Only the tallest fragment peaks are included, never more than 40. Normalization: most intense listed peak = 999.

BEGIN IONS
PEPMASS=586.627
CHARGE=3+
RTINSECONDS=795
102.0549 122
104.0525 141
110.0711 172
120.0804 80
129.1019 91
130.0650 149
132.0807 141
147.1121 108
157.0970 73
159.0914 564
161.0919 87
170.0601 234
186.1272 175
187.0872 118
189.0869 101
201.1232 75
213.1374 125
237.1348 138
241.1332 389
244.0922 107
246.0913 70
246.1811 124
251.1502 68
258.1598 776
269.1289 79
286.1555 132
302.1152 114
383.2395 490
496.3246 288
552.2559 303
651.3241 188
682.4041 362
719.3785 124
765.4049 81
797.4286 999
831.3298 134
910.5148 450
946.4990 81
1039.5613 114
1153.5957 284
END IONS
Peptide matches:
  WVTSMNEIDWLHVK | 0.99
Molecular formula: C81H120N20O22S | Intensity explained: 76% | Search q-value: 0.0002 | Precursor neutral mass: 1756.859 Da | Order not fixed by the main ion series: W1-V2, T3-M5
Peaks accounted for: 102.0549 -> imm E | 104.0525 -> imm M | 110.0711 -> imm H | 129.1019 -> y1-H2O+ | 147.1121 -> y1+ | 159.0914 -> imm W | 161.0919 -> internal TS-CO | 189.0869 -> internal TS | 201.1232 -> internal VT | 237.1348 -> internal HV | 244.0922 -> internal NE | 246.0913 -> internal MN | 246.1811 -> y2+ | 251.1502 -> internal LH | 258.1598 -> a2+ | 286.1555 -> b2+ | 302.1152 -> internal DW | 383.2395 -> y3+ | 496.3246 -> y4+ | 552.2559 -> internal DWLH | 682.4041 -> y5+ | 797.4286 -> y6+ | 831.3298 -> b7-NH3+ | 910.5148 -> y7+ | 1039.5613 -> y8+ | 1153.5957 -> y9+

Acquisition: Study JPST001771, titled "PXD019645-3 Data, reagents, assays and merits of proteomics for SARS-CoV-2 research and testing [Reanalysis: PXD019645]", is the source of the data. Recorded for this sample: material: cells. Digestion: trypsin. MS/MS acquired on Orbitrap Fusion Lumos.